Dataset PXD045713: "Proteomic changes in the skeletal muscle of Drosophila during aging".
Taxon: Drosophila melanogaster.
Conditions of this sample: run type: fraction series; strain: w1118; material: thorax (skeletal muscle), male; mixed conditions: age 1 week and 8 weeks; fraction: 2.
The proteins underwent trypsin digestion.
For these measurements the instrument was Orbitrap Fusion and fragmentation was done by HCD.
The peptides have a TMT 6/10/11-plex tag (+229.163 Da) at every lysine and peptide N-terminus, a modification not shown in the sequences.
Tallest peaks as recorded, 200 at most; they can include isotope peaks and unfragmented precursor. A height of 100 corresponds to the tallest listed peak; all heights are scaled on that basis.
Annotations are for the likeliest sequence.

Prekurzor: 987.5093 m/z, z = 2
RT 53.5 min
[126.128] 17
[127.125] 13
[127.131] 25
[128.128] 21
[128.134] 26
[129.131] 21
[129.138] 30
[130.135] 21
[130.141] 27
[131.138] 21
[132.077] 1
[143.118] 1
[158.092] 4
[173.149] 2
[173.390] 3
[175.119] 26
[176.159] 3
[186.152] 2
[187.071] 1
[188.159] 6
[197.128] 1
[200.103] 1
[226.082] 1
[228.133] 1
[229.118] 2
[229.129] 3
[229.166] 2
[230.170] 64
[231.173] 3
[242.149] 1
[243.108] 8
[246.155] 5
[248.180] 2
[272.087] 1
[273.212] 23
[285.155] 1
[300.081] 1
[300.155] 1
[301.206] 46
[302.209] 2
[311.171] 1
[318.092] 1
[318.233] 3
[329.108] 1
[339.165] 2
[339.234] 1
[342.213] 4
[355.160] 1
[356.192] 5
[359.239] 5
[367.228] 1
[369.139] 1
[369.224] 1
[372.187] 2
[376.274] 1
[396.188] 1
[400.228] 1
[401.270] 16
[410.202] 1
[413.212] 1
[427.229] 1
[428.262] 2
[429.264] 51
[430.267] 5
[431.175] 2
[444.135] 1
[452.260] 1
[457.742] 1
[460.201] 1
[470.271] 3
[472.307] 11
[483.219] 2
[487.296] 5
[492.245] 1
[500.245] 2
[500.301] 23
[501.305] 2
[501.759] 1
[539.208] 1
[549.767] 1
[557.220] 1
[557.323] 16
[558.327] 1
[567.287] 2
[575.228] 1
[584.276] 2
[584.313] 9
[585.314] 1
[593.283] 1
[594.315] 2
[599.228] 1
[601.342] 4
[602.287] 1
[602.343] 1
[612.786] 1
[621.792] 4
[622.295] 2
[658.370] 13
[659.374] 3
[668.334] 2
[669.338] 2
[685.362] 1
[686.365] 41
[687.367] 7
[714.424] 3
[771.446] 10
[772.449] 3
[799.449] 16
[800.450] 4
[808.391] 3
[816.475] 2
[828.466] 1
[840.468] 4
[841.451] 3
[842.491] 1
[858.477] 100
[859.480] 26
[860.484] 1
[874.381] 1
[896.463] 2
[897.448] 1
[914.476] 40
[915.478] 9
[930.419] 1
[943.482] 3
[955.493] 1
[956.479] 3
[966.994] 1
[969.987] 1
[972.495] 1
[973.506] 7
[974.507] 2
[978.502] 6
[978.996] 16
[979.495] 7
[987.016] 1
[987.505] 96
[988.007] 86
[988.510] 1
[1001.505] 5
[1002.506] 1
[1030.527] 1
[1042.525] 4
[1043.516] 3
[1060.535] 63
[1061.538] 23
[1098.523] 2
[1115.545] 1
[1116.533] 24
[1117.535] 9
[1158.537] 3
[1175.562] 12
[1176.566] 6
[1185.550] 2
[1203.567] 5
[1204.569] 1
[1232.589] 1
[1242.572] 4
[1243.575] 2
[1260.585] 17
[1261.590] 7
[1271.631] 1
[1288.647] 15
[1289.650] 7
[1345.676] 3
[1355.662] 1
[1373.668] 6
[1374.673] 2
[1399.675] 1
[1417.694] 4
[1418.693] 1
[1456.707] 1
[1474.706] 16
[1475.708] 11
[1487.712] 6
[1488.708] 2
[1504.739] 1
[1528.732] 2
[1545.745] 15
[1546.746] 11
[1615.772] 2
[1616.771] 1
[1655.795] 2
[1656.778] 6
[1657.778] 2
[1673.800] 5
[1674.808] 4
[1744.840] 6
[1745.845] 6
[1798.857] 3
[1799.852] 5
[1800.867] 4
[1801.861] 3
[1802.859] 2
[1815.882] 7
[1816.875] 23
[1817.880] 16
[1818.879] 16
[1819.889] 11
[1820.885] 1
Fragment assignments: y1 175.12 | y2 246.16 | y3 359.24 | y4 487.30 | y5 601.34 | y6 714.42 | y7 771.45 | y8 858.48 | y9 973.51 | y10 1060.54 | y11 1175.56 | y12 1288.65 | y13 1417.69 | y14 1474.71 | y15 1545.75 | y16 1673.80 | b1 301.21 | b2 429.26 | b3 500.30 | b4 557.32 | b5 686.37 | b6 799.45 | b7 914.48 | b8 1001.51 | b9 1116.53 | b10 1203.57 | b11 1260.59 | b12 1373.67 | b13 1487.71 | b14 1615.77 | y1-NH3 158.09 | y2-NH3 229.13 | y3-NH3 342.21 | y4-NH3 470.27 | y5-NH3 584.31 | y8-H2O 840.47 | y8-NH3 841.45 | y9-H2O 955.49 | y9-NH3 956.48 | y10-H2O 1042.53 | y11-NH3 1158.54 | y13-H2O 1399.68 | y14-H2O 1456.71 | y15-NH3 1528.73 | y16-H2O 1655.80 | y16-NH3 1656.78 | b7-H2O 896.46 | b7-NH3 897.45 | b9-H2O 1098.52 | b10-H2O 1185.55 | b11-H2O 1242.57 | b12-H2O 1355.66 | a1 273.21 | a2 401.27 | a3 472.31 | a5 658.37 | a11 1232.59 | a12 1345.68 | parent-H2O++ 978.50 | parent-NH3++ 979.00 | parent++ 987.51 | internal-GE 187.07 | internal-QA 200.10 | internal-LN 228.13 | internal-LD 229.12 | internal-QL 242.15 | internal-NQ 243.11 | internal-GLN 285.16 | internal-DSD-H2O 300.08 | internal-GEL 300.16 | internal-DSD 318.09 | internal-LNQ 356.19 | internal-SGLN 372.19 | internal-GLNQ 413.21 | internal-NQLA 427.23 | internal-LDSD 431.18 | tag ion 230.17 | tag reporter 126.13 | tag reporter 127.13 | tag reporter 127.13 | tag reporter 128.13 | tag reporter 128.13 | tag reporter 129.13 | tag reporter 129.14 | tag reporter 130.14 | tag reporter 130.14 | tag reporter 131.14 | tag ion iso1 231.17 | b1 iso1 302.21 | b2 iso1 430.27 | b3 iso1 501.31 | b4 iso1 558.33 | y5-NH3 iso1 585.31 | y5 iso1 602.34 | a5 iso1 659.37 | b5 iso1 687.37 | y7 iso1 772.45 | b6 iso1 800.45 | y8 iso1 859.48 | y8 iso2 860.48 | b7 iso1 915.48 | y9 iso1 974.51 | parent-NH3++ iso1 979.50 | parent++ iso1 988.01 | parent++ iso2 988.51 | b8 iso1 1002.51 | y10 iso1 1061.54 | b9 iso1 1117.54 | y11 iso1 1176.57 | b10 iso1 1204.57 | b11-H2O iso1 1243.58 | b11 iso1 1261.59 | y12 iso1 1289.65 | b12 iso1 1374.67 | y13 iso1 1418.69 | y14 iso1 1475.71 | b13 iso1 1488.71 | y15 iso1 1546.75 | b14 iso1 1616.77 | y16-NH3 iso1 1657.78 | y16 iso1 1674.81
Ranking: {"AQAGELDSDSGLNQLAR": "99%"}
Modified residues: only the fixed ones
Chemical formula: C78[13C]4H137N24[15N]O31
Precursor error: +1.2 ppm
Share of listed intensity explained: 88%
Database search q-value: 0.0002
Protein: EF-hand domain-containing protein D2 homolog (Swip-1, Q9VJ26)
Location: 137-153
Stretches of unproven order: none